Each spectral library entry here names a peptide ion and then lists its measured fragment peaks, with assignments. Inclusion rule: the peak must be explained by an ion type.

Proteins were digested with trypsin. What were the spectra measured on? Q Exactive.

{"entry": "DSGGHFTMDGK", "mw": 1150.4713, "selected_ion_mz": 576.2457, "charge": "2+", "MZ": [101.108, 104.054, 110.072, 115.051, 120.081, 129.103, 130.087, 147.113, 167.093, 175.072, 185.056, 186.124, 187.108, 195.089, 203.066, 204.135, 221.129, 242.078, 249.123, 252.110, 257.140, 285.135, 301.151, 319.163, 339.142, 342.156, 399.177, 408.162, 426.175, 436.159, 450.203, 454.170, 495.193, 533.241, 551.251, 573.243, 583.229, 601.238, 684.278, 698.321, 702.290, 835.377, 1036.458], "y": [4, 8, 79, 4, 5, 75, 30, 30, 7, 22, 13, 22, 11, 11, 5, 100, 3, 7, 5, 15, 10, 13, 6, 23, 9, 4, 5, 8, 30, 6, 13, 27, 4, 3, 21, 15, 4, 16, 10, 28, 8, 15, 5], "ann": ["imm(K)", "imm(M)", "imm(H)", "internal GG", "imm(F)", "y1-18", "y1-17", "y1", "internal GH-28", "a2", "b2-18", "y2-18", "y2-17", "internal GH", "b2", "y2", "internal FT-28", "b3-18", "internal FT", "internal GGH", "internal HF-28", "internal HF", "y3-18", "y3", "internal SGGH", "internal GHF", "internal GGHF", "b8-18^2", "a5", "b5-18", "y4", "b5", "internal FTMD", "y5-18", "y5", "a6", "b6-18", "b6", "b7-18", "y6", "b7", "y7", "y10"]}
Confidence: 0.99

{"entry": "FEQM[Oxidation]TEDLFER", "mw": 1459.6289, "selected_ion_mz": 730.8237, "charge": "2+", "MZ": [101.070, 102.056, 120.081, 175.119, 249.123, 277.117, 304.163, 346.124, 451.229, 564.314, 583.760, 584.262, 679.337, 790.372, 808.384, 909.428, 992.464], "y": [27, 20, 100, 57, 42, 22, 6, 4, 7, 53, 7, 14, 42, 10, 15, 45, 31], "ann": ["imm(Q)", "imm(E)", "imm(F)", "y1", "a2", "b2", "y2", "internal TED", "y3", "y4", "y9-18^2", "y9-17^2", "y5", "y6-18", "y6", "y7", "y8-64"]}
Confidence: 0.99

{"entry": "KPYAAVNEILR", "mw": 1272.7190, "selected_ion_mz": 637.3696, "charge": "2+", "MZ": [136.076, 175.119, 233.129, 261.123, 332.161, 814.475, 885.512, 1048.566, 1145.621], "y": [35, 35, 41, 27, 20, 37, 100, 31, 53], "ann": ["imm(Y)", "y1", "internal PY-28", "internal PY", "internal PYA", "y7", "y8", "y9", "y10"]}
Confidence: 0.99